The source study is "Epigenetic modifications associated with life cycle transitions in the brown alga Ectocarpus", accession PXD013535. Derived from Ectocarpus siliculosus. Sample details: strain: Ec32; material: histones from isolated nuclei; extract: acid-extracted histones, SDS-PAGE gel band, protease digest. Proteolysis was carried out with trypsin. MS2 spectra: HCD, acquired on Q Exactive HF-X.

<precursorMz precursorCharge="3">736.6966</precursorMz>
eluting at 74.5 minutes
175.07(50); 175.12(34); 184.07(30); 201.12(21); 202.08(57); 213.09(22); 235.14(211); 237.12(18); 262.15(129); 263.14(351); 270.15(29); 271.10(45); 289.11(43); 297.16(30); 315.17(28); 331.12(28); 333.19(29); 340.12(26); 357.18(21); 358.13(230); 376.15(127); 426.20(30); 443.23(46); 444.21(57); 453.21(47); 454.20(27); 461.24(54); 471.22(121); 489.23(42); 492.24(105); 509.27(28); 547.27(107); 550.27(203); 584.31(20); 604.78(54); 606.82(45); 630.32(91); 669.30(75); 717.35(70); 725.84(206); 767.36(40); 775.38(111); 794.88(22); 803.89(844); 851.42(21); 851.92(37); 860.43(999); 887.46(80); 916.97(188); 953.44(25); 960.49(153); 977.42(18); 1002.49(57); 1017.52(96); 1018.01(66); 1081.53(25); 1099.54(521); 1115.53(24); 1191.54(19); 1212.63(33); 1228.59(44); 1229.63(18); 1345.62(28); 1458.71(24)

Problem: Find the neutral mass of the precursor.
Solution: Neutral mass = 3 × (m/z − 1.00728) = 2207.068 Da.

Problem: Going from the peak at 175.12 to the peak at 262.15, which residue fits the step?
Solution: Peak-to-peak difference 87.03; matches serine (S), residue mass 87.03.

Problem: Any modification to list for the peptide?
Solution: No, none.

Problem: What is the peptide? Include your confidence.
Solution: SSNSILGVLEDVSSRGDTESR
Match probability: 0.99

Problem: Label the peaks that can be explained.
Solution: [(175.07, "b(2)"), (175.12, "y(1)"), (184.07, "int(SN-H2O)"), (201.12, "int(SI)"), (202.08, "int(SN)"), (262.15, "y(2)"), (271.10, "b(3)-H2O"), (289.11, "b(3)"), (297.16, "int(NSI-H2O)"), (315.17, "int(NSI)"), (358.13, "b(4)-H2O"), (376.15, "b(4)"), (461.24, "a(5)"), (471.22, "b(5)-H2O"), (489.23, "b(5)"), (492.24, "y(4)"), (547.27, "y(10)++"), (584.31, "b(6)-H2O"), (604.78, "y(11)++"), (669.30, "y(12)++"), (725.84, "y(13)++"), (775.38, "y(14)++"), (794.88, "y(15)-H2O++"), (803.89, "y(15)++"), (851.42, "y(16)-H2O++"), (851.92, "y(16)-NH3++"), (860.43, "y(16)++"), (916.97, "y(17)++"), (960.49, "y(18)++"), (977.42, "y(9)-NH3")]

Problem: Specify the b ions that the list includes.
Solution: b2, b3, b4 and b5.